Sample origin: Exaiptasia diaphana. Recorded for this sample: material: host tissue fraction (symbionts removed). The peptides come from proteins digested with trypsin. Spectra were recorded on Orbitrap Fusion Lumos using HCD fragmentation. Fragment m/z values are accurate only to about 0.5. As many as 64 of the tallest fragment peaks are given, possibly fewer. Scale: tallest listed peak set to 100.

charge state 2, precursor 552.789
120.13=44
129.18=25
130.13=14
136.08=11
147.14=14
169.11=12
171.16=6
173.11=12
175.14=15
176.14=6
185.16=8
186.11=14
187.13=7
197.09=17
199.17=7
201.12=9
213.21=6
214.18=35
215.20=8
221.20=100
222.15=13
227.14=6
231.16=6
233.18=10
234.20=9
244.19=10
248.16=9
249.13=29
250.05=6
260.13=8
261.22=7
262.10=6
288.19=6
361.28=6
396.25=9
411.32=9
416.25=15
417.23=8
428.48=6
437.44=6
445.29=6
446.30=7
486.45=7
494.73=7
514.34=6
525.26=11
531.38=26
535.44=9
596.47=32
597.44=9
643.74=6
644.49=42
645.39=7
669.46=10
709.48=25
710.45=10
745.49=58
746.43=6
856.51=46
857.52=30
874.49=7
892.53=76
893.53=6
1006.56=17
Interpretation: TFFIANYTK
P(correct): 0.99
Molecular formula: C54H77N11O14
Calculated monoisotopic mass: 1103.5651 Da
Explained intensity: 38%
Cleavages seen: 7 of 8
Protein match: G domain-containing protein (A0A913XES7)
Protein positions: 317-325
Species: Exaiptasia diaphana
Precursor neutral mass: 1103.563 Da
Labelled peaks:
* 120.13 = imm F
* 129.18 = y1-H2O
* 136.08 = imm Y
* 147.14 = y1
* 221.20 = a2
* 248.16 = y2
* 249.13 = b2
* 396.25 = b3
* 411.32 = y3
* 525.26 = y4
* 596.47 = y5
* 597.44 = y5 iso1
* 709.48 = y6
* 710.45 = y6 iso1
* 856.51 = y7